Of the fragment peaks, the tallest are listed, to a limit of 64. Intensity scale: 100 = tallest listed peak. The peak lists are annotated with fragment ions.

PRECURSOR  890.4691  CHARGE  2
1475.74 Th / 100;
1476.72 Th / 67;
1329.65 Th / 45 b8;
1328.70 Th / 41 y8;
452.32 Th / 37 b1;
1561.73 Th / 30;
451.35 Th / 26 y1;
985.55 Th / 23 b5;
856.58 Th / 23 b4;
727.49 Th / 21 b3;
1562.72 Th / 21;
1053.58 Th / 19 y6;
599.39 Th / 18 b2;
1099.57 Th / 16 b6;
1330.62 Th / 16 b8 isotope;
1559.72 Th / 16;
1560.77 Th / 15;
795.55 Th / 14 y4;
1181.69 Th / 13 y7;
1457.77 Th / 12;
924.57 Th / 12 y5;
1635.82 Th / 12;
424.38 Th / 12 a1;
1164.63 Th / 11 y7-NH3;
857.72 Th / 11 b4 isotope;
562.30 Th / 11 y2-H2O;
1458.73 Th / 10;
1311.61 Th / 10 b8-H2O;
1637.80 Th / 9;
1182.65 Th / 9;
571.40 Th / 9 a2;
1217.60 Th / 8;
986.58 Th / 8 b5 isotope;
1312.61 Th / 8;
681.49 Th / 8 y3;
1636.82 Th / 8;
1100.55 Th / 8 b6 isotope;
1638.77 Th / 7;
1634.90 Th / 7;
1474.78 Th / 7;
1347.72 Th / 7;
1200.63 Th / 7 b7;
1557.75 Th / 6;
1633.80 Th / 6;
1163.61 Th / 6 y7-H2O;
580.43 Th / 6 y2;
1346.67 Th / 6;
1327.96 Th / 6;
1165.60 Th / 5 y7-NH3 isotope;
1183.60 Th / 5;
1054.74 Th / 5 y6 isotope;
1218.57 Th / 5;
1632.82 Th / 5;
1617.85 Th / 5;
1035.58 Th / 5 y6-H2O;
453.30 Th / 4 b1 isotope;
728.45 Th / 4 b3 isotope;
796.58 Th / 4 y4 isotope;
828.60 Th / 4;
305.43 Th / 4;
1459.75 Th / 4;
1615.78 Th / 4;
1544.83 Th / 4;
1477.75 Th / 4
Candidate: (itraq8)-FFQEENTEK(itraq8)
How sure: 0.99
Modified residues: an iTRAQ 8-plex tag on the N-terminus and an iTRAQ 8-plex tag on K9 | Formula: C66[13C]14H122N18[15N]2O25 | Theoretical neutral mass: 1778.9300 Da | Mass error: -3.6 ppm | Intensity explained: 52% | Bond coverage: 8 of 8 | Source protein: 26S proteasome non-ATPase regulatory subunit 12 (Psmd12, Q5XIC6) | Protein positions: 213-221 | Residues whose order the peaks leave open: none

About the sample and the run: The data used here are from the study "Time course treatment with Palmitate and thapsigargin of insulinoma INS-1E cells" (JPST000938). The sample material stems from Rattus rattus. Conditions of this sample: material: INS-1E insulinoma cells; strain: INS-1E. For digestion, trypsin was used. MS/MS on LTQ Orbitrap Velos, fragmentation by CID. Expect fragment mass errors of up to 0.5 m/z.